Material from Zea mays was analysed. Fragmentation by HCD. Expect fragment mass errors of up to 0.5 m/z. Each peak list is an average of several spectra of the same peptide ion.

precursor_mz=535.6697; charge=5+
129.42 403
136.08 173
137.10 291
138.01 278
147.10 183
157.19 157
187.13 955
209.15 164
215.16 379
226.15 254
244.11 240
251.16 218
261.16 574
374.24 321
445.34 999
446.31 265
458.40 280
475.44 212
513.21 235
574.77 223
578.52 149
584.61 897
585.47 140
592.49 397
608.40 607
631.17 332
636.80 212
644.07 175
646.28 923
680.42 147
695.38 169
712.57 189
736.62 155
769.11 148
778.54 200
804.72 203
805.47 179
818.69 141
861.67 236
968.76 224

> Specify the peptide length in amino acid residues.
Residue count: 23.

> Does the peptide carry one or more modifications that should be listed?
Modifications to report: none.

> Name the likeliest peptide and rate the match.
TLLHELAHMVHSEHDANFFALNK (99%)

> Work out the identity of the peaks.
147.10,y1
261.16,y2
374.24,y3
445.34,y4
592.49,y5
215.16,b2
778.54,b7
458.40,b8^2
818.69,b14^2
584.61,b15^3
608.40,b16^3
968.76,b17^2
646.28,b17^3
805.47,b21^3
244.11,y2-17
187.13,a2
446.31,y4 13C

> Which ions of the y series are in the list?
y1, y2, y3, y4 and y5.

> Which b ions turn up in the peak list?
b2, b7, b8, b14, b15, b16, b17 and b21.